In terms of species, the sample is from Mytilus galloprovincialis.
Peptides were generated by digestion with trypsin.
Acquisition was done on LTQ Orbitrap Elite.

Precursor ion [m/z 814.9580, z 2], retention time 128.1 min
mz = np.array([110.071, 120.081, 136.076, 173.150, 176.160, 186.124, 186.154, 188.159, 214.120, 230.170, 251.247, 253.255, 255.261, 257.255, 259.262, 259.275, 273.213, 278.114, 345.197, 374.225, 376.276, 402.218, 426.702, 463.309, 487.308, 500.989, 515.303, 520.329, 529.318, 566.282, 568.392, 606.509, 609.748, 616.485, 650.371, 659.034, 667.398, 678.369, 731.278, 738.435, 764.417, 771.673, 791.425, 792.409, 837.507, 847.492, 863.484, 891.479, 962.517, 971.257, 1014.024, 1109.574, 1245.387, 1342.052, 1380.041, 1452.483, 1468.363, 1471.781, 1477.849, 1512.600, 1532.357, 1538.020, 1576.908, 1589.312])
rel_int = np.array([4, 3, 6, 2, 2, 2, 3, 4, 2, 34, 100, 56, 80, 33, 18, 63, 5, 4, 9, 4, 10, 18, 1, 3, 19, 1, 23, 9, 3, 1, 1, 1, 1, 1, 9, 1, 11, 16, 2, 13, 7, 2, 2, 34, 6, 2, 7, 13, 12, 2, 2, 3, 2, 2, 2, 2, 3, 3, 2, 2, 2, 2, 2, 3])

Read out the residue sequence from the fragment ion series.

The precursor, m/z 814.9580 with charge state 2+, has neutral mass 1627.901 Da.

With water plus a proton (19.018) as the starting point, the y ladder from the C-terminus reads:
y1 376.276: +357.258 = K(+229.16)
y2 463.309: +87.033 = S
y3 520.329: +57.020 = G
y4 667.398: +147.069 = F
y5 738.435: +71.037 = A
y6 837.507: +99.072 = V
The whole peptide (MH+) lies 791.40 above the last y ion, matching an open gap

b series, reading in from the N-terminus, initial value a proton (1.007):
b1 345.197: +344.190 = D with the terminal +229.16
b2 402.218: +57.021 = G
b3 515.303: +113.085 = L/I
b4 678.369: +163.066 = Y
b5 792.409: +114.040 = N
b6 891.479: +99.070 = V
b7 962.517: +71.038 = A
b8 1109.574: +147.057 = F
The last b ion falls 501.32 short of MH+ minus water, which corresponds to an open gap

With a calculated mass of 1627.898 Da, (+229.16)-DGLYNVAFGSK(+229.16) is the matched peptide. The mass differences alone cannot distinguish L from I.

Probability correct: 0.99
Ion assignments: 792.41 -> b5+; 230.17 -> tag ion; 515.30 -> b3+; 487.31 -> a3+; 402.22 -> b2+; 678.37 -> b4+; 891.48 -> b6+; 738.44 -> y5+; 962.52 -> b7+; 667.40 -> y4+; 376.28 -> y1+; 345.20 -> b1+; 520.33 -> y3+; 650.37 -> y4-NH3+; 764.42 -> a5+; 863.48 -> a6+; 837.51 -> y6+; 136.08 -> imm. Y; 374.23 -> a2+; 463.31 -> y2+; 1109.57 -> b8+; 120.08 -> imm. F